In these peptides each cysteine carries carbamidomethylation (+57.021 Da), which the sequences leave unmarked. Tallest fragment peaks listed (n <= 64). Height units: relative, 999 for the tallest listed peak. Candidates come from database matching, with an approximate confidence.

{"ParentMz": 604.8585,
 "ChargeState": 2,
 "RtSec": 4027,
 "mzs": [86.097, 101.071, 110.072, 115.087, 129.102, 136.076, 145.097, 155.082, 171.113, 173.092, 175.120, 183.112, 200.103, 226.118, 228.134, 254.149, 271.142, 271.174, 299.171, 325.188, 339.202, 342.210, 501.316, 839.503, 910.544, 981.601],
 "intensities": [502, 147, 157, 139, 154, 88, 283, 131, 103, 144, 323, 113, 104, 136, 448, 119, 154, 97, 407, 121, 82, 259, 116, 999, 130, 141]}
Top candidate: AGVAAPQIGVGLR, 0.90
Mods: none; Intensity explained: 65%; Bond coverage: 5 of 12; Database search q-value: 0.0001
Ion assignments:
m/z 86.097: L/I immonium
m/z 101.071: a2
m/z 171.113: VA internal
m/z 175.120: y1
m/z 226.118: PQ internal
m/z 228.134: b3
m/z 271.174: y2-NH3
m/z 299.171: b4
m/z 339.202: PQI internal
m/z 501.316: y5
m/z 839.503: y8
m/z 910.544: y9
m/z 981.601: y10

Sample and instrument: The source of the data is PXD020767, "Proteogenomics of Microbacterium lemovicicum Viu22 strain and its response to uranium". The analysed material came from Microbacterium sp. LEw-1055. Recorded for this sample: strain: Viu22. Protease: trypsin. The mass spectrometer was Q Exactive HF.